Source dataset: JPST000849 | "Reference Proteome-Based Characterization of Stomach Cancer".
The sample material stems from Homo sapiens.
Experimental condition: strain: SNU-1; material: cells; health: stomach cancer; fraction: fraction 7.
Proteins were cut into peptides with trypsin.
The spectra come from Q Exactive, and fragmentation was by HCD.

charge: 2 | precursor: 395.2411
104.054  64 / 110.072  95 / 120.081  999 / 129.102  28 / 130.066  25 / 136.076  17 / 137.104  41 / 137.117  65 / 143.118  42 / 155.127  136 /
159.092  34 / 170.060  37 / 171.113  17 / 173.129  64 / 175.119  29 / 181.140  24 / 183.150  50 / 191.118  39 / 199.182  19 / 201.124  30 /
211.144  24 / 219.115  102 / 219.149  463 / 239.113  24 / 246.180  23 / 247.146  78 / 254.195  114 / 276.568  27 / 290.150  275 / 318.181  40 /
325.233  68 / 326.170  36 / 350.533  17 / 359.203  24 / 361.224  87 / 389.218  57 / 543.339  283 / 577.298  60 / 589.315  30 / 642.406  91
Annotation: 155.127 y1, 254.195 y2, 325.233 y3, 543.339 y5, 642.406 y6, 247.146 b2, 137.117 y1-H2O, 219.149 a2, 143.118 internal AV-CO, 171.113 internal AV, 191.118 internal FA-CO, 219.115 internal FA, 290.150 internal FAA, 318.181 internal VFA, 389.218 internal VFAA, 120.081 imm F
First choice: FVFAAVK(+8) [confident]
Calculated monoisotopic mass: 788.4676 Da
Precursor error: +0.0 ppm
Explained intensity: 76%
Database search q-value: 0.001
Precursor neutral mass: 788.468 Da